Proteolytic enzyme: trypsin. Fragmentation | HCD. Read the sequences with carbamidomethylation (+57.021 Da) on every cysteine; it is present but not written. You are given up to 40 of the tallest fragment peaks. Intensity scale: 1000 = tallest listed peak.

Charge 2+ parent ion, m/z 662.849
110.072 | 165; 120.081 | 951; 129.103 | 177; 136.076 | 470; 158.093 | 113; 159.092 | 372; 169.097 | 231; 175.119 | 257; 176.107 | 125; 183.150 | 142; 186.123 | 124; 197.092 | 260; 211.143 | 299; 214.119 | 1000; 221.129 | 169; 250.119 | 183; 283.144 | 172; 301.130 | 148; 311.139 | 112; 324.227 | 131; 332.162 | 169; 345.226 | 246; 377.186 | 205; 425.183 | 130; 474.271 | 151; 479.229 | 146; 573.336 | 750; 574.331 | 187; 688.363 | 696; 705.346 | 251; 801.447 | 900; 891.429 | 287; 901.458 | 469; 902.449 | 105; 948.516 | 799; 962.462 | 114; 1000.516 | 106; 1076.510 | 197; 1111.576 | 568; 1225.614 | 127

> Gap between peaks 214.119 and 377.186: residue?
The gap is 163.067, which matches tyrosine (Y), residue mass 163.063.

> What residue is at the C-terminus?
It is arginine (R).

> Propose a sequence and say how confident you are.
VNYFLDVELGR
Probability: 0.99

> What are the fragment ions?
175.119 y1
345.226 y3
474.271 y4
573.336 y5
688.363 y6
801.447 y7
948.516 y8
1111.576 y9
1225.614 y10
214.119 b2
377.186 b3
158.093 y1-NH3
197.092 b2-NH3
962.462 b8-H2O
186.123 a2
283.144 internal-YF-CO
311.139 internal-YF
425.183 internal-NYF
120.081 imm F
136.076 imm Y

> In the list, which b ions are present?
b2 and b3.

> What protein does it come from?
Cystatin-C (CST3, P01034), residues 86 to 96.